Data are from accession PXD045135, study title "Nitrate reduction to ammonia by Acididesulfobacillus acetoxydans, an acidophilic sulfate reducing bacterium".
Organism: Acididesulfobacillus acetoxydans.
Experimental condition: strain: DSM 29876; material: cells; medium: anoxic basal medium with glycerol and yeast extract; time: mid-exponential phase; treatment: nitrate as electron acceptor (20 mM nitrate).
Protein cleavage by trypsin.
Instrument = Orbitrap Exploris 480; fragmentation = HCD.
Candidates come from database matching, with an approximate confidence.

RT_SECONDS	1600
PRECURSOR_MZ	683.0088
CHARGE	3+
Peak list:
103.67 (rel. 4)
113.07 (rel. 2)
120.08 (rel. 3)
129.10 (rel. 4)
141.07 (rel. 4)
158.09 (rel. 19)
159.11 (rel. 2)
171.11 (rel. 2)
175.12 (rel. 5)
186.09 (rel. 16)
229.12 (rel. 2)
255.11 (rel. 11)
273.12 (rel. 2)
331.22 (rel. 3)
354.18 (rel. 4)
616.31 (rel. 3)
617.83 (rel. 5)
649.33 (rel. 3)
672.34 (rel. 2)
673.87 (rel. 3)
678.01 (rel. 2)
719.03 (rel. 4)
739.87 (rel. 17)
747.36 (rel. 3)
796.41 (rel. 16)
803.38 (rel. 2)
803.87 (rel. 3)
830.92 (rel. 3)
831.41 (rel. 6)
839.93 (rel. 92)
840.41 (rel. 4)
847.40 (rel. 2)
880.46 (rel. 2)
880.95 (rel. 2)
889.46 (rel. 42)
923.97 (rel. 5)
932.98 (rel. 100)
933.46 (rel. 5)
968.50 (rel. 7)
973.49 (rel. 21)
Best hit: IGLASPEM[Oxidation]IHNWSYGEVK
Confidence in the match: low, 60%
Measured neutral mass: 2046.005 Da
Identified fragments:
ion	m/z
y1-H2O	129.10
y13++	803.38
b2	171.11